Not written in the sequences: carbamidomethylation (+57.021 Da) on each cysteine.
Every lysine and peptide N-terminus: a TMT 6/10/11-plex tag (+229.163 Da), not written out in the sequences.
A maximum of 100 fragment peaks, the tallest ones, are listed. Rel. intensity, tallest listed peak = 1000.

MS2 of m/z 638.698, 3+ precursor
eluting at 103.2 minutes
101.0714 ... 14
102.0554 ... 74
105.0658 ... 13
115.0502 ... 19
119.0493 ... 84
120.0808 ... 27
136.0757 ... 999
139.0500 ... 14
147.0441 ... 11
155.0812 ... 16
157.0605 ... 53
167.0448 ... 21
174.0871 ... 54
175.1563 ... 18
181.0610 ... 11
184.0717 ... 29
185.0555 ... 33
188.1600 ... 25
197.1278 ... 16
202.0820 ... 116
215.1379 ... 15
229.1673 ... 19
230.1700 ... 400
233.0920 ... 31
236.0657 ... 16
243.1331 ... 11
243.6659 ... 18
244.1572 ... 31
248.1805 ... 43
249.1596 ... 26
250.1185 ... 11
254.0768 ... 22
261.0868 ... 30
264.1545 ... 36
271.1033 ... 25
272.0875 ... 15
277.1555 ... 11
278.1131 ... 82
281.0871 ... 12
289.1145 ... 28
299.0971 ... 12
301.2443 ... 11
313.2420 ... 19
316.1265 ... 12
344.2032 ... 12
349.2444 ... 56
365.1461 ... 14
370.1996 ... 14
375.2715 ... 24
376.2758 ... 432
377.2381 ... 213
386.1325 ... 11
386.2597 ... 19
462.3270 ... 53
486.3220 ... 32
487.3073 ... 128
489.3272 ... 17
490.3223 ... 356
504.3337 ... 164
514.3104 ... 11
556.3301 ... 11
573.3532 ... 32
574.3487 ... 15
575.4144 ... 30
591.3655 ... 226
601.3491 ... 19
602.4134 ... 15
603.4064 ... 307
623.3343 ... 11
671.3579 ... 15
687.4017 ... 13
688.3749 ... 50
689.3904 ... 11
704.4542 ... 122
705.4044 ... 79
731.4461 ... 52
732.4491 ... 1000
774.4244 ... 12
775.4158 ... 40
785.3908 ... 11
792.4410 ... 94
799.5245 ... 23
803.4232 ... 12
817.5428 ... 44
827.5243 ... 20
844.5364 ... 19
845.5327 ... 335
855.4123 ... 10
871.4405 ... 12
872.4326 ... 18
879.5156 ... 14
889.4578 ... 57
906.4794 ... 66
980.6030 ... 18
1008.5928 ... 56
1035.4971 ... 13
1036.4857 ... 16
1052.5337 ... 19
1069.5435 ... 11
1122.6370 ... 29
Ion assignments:
y1 +K: 376.2758
y2 +Q: 504.3337
y3 +S: 591.3655
y4 +N: 705.4044
y5 +S: 792.4410
y6 +N: 906.4794
y7 +Y: 1069.5435
b1 +F: 377.2381
b2 +L: 490.3223
b3 +L: 603.4064
b4 +E: 732.4491
b5 +I: 845.5327
b6 +Y: 1008.5928
b7 +N: 1122.6370
y2-H2O: 486.3220
y2-NH3: 487.3073
y2-NH3^2: 244.1572
y3-H2O: 573.3532
y4-H2O: 687.4017
y4-NH3: 688.3749
y4-H2O^2: 344.2032
y5-H2O: 774.4244
y5-NH3: 775.4158
y6-NH3: 889.4578
b5-H2O: 827.5243
a1: 349.2444
a2: 462.3270
a3: 575.4144
a4: 704.4542
a5: 817.5428
a6: 980.6030
int(NS-CO): 174.0871
int(NS-H2O): 184.0717
int(NS): 202.0820
int(LE-CO): 215.1379
int(LE): 243.1331
int(IY-CO): 249.1596
int(YN-CO): 250.1185
int(SNS-H2O): 271.1033
int(IY): 277.1555
int(YN): 278.1131
int(SNS): 289.1145
int(NSN): 316.1265
int(YNS): 365.1461
imm. Q: 101.0714
imm. E: 102.0554
imm. F: 120.0808
imm. Y: 136.0757
cleaved tag: 230.1700
Candidates, best first:
* FLLEIYNSNSQK: 99%
PTMs: only the fixed ones | Elemental formula: C82[13C]8H142N18[15N]2O25 | Calculated monoisotopic mass: 1913.0664 Da | Explained intensity: 85% | Bond coverage: 11 of 11 | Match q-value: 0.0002

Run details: The sample analysed here came from Canis lupus familiaris. Experimental condition: material: blood plasma. Digestion protease: trypsin. Mass spectrometer used: Q Exactive Plus.